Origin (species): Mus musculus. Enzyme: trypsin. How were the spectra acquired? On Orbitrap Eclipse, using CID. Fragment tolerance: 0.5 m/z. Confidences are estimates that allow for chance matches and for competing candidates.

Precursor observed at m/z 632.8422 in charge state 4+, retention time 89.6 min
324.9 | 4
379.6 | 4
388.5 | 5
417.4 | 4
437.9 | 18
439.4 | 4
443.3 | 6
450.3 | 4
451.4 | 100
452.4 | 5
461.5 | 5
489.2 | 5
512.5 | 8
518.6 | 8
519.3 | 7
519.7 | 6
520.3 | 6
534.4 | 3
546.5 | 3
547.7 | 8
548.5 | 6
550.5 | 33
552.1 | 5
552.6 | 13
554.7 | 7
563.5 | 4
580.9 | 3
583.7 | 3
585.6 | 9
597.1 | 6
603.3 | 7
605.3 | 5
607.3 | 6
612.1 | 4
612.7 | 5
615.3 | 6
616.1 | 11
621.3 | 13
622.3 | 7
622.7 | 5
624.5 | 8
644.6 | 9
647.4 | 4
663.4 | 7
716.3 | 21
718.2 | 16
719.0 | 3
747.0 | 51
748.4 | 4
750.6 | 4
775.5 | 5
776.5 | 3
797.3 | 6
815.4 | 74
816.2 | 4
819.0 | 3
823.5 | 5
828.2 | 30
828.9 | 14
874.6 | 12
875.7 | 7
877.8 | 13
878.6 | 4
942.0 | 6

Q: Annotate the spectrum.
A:
- y1, 451.4
- y2, 607.3
- y7 2+, 644.6
- y8 2+, 718.2
- y10 2+, 828.2
- y10 3+, 552.6
- y11 2+, 877.8
- y11 3+, 585.6
- b3, 647.4
- b4, 775.5
- b5, 874.6
- b5 2+, 437.9
- b7 2+, 547.7
- b8 2+, 621.3
- y1 13C, 452.4
- b4 13C, 776.5
- b5 13C, 875.7

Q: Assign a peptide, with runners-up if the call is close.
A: [TMTpro]-QITQVYGFYDEC[Carbamidomethyl]LRK[TMTpro] (confidence 99%)

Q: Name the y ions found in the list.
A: y1, y2, y7, y8, y10 and y11.